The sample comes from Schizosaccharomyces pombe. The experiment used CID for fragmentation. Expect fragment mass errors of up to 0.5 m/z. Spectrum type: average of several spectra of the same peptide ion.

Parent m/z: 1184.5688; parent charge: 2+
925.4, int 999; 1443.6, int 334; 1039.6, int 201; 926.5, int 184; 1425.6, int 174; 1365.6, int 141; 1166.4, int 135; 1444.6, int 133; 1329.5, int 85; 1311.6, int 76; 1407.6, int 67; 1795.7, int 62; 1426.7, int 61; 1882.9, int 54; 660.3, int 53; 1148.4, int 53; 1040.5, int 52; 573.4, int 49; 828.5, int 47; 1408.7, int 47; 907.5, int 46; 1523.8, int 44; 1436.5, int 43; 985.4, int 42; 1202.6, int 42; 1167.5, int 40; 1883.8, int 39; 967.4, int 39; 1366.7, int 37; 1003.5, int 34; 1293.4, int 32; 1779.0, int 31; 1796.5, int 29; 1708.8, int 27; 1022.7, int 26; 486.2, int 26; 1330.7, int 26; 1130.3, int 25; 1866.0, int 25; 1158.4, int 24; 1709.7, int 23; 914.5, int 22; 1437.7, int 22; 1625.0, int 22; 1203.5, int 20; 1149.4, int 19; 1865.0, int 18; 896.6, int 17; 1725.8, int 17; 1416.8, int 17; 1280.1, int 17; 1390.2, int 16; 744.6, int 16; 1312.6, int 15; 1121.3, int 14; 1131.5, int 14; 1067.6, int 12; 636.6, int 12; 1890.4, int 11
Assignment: IAEVTETTSAYYNPPASSPDVR (prob. 0.99)
Mods: none
Formula: C103H158N26O38
Intensity explained: 83%
Species: Schizosaccharomyces pombe
Assignments:
925.4, int 999 [y9]; 1443.6, int 334 [b13]; 1039.6, int 201 [y10]; 926.5, int 184 [y9 iso1]; 1425.6, int 174 [b13-H2O]; 1365.6, int 141 [y12]; 1166.4, int 135 [b11]; 1444.6, int 133 [b13 iso1]; 1329.5, int 85 [b12]; 1311.6, int 76 [b12-H2O]; 1407.6, int 67 [?]; 1795.7, int 62 [b17]; 1426.7, int 61 [?]; 1882.9, int 54 [b18]; 660.3, int 53 [y6]; 1148.4, int 53 [b11-H2O]; 1040.5, int 52 [y10 iso1]; 573.4, int 49 [y5]; 828.5, int 47 [y8]; 1408.7, int 47 [?]; 907.5, int 46 [y9-H2O]; 1523.8, int 44 [?]; 1436.5, int 43 [y13]; 985.4, int 42 [b10-H2O]; 1202.6, int 42 [y11]; 1167.5, int 40 [b11 iso1]; 1883.8, int 39 [b18 iso1]; 967.4, int 39 [?]; 1366.7, int 37 [y12 iso1]; 1003.5, int 34 [b10]; 1293.4, int 32 [?]; 1779.0, int 31 [?]; 1796.5, int 29 [b17 iso1]; 1708.8, int 27 [?]; 1022.7, int 26 [?]; 486.2, int 26 [?]; 1330.7, int 26 [b12 iso1]; 1130.3, int 25 [?]; 1866.0, int 25 [b18-NH3]; 1158.4, int 24 [?]; 1709.7, int 23 [?]; 914.5, int 22 [b9-H2O]; 1437.7, int 22 [y13 iso1]; 1625.0, int 22 [?]; 1203.5, int 20 [y11 iso1]; 1149.4, int 19 [b11-H2O iso1]; 1865.0, int 18 [?]; 896.6, int 17 [?]; 1725.8, int 17 [?]; 1416.8, int 17 [?]; 1280.1, int 17 [?]; 1390.2, int 16 [?]; 744.6, int 16 [?]; 1312.6, int 15 [b12-H2O iso1]; 1121.3, int 14 [?]; 1131.5, int 14 [?]; 1067.6, int 12 [?]; 636.6, int 12 [?]; 1890.4, int 11 [?]